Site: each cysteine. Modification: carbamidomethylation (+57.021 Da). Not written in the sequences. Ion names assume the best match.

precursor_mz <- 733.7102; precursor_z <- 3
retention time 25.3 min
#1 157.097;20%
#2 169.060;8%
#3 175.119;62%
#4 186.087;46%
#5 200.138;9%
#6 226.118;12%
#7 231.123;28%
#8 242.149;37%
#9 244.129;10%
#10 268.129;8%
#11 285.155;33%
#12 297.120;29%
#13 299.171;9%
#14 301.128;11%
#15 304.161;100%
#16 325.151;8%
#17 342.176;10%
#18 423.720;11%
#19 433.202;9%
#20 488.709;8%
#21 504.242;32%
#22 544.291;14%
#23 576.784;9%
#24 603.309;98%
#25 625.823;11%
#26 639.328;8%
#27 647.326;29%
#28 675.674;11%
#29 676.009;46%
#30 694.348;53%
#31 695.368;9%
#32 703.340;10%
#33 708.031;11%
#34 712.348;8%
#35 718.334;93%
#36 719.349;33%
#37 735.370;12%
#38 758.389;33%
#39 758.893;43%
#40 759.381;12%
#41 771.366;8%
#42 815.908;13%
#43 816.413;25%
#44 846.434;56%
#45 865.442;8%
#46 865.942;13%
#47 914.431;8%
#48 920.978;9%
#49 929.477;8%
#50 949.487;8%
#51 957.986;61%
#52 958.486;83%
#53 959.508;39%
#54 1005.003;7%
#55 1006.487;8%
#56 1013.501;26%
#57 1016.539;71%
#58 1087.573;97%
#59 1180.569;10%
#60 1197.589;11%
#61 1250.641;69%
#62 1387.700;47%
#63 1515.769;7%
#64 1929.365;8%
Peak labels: {"b1": 157.097, "y1": 175.119, "internal QG": 186.087, "internal AGL": 242.149, "internal DK": 244.129, "b2-17": 268.129, "b2": 285.155, "internal HY": 301.128, "y2": 304.161, "b3-17": 325.151, "b3": 342.176, "y7^2": 423.720, "y3": 433.202, "y4": 504.242, "y10^2": 544.291, "y5": 603.309, "y11^2": 625.823, "y12^2": 694.348, "y6": 718.334, "y13^2": 758.389, "y13^2 13C": 758.893, "y14^2": 815.908, "y14^2 13C": 816.413, "y7": 846.434, "y15^2": 865.442, "y15^2 13C": 865.942, "y16-17^2": 920.978, "y16^2": 929.477, "b8": 949.487, "y17^2": 957.986, "y17^2 13C": 958.486, "y8": 959.508, "y18-17^2": 1013.501, "y9": 1016.539, "y10": 1087.573, "y11": 1250.641, "y12": 1387.700, "y13": 1515.769}
Best match: [Carbamyl]-LQGQVDKHYAGLKDVAEER [99%]
Modified residues: carbamylation on the N-terminus; Chemical formula: C94H151N29O32; Precursor mass error: +0.4 ppm; Matched intensity: 79%; Bonds covered: 18 of 18; From protein: Spectrin beta chain, erythrocytic (SPTB, P11277); Precursor neutral mass: 2198.109 Da; Order taken from the database: none

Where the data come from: This sample is of Homo sapiens origin. Sample details: material: lung tissue; clinical group: adjacent non-tumor lung; method: label-free LC-MS/MS, Q Exactive, basic reversed-phase fractionation; fraction: bRPLC fraction 02. Proteolysis: trypsin. Acquired with HCD fragmentation.